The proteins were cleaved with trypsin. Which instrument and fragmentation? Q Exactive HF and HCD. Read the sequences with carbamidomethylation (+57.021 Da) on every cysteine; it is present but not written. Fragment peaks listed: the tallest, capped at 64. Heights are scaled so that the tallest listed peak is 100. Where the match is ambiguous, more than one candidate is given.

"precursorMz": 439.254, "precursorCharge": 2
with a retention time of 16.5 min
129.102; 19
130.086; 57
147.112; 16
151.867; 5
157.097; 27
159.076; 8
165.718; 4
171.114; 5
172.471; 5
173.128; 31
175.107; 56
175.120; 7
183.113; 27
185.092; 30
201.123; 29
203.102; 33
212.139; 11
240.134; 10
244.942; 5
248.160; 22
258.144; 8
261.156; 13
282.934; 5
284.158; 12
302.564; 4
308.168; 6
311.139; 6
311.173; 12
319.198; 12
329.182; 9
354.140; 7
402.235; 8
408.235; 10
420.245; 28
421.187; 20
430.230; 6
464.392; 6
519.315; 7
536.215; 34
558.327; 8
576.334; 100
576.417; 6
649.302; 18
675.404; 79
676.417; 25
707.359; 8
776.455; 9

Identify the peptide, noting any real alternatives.
TTVGVTATK - firm, 99%

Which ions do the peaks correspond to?
129.102: y1-H2O+
130.086: y1-NH3+
147.112: y1+
157.097: int VG
173.128: int TV-CO
175.107: a2+
183.113: int TV-H2O
185.092: b2-H2O+
201.123: int TV
203.102: b2+
240.134: int TVG-H2O
248.160: y2+
258.144: int TVG
284.158: b3-H2O+
319.198: y3+
329.182: int GVTA
402.235: y4-H2O+
420.245: y4+
519.315: y5+
558.327: y6-H2O+
576.334: y6+
675.404: y7+
776.455: y8+

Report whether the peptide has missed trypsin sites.
None present.

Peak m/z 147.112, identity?
m/z 147.112 corresponds to y1+, i.e. the last residue (K), charge 1+.